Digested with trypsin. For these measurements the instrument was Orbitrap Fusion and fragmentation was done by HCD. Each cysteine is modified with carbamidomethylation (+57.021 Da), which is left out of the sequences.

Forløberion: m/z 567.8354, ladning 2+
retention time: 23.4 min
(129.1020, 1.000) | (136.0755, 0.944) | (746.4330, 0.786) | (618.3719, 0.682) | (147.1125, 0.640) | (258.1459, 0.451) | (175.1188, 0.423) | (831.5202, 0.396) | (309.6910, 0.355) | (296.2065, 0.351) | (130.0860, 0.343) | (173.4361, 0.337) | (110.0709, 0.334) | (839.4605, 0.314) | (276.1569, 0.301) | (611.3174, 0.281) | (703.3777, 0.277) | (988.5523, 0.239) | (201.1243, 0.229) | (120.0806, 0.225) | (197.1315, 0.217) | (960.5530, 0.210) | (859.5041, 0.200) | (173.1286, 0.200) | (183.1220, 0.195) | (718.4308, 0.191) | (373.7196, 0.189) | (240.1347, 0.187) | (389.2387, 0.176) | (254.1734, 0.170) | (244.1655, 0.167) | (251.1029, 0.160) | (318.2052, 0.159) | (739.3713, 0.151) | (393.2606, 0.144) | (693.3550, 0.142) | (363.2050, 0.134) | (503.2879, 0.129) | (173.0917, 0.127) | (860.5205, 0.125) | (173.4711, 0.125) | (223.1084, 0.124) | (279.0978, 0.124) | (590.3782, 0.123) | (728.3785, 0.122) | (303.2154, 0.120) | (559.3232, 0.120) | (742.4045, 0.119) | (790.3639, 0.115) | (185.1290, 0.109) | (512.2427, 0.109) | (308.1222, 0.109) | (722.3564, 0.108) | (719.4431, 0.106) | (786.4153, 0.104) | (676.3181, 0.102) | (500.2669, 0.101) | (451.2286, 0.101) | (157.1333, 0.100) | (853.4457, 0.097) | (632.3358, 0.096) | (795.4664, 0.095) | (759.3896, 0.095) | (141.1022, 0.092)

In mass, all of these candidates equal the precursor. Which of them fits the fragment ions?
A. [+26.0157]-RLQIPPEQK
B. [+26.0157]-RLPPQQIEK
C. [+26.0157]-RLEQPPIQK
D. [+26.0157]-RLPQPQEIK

B, [+26.0157]-RLPPQQIEK. Matched fragment ions of the b and y series: 5 for A, 14 for B, 5 for C and 12 for D.

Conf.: strong
Matched peaks:
| m/z | ion |
|---|---|
| 147.11 | y1 |
| 276.16 | y2 |
| 389.24 | y3 |
| 742.40 | y6 |
| 839.46 | y7 |
| 183.12 | b1 |
| 296.21 | b2 |
| 393.26 | b3 |
| 618.37 | b5 |
| 309.69 | b5^2 |
| 746.43 | b6 |
| 373.72 | b6^2 |
| 859.50 | b7 |
| 988.55 | b8 |
| 129.10 | y1-H2O |
| 130.09 | y1-NH3 |
| 258.15 | y2-H2O |
| 500.27 | y4-NH3 |
| 590.38 | a5 |
| 718.43 | a6 |
| 831.52 | a7 |
| 559.32 | prec-NH3^2 |
| 451.23 | int PPQQ |
| 693.36 | int PPQQIE |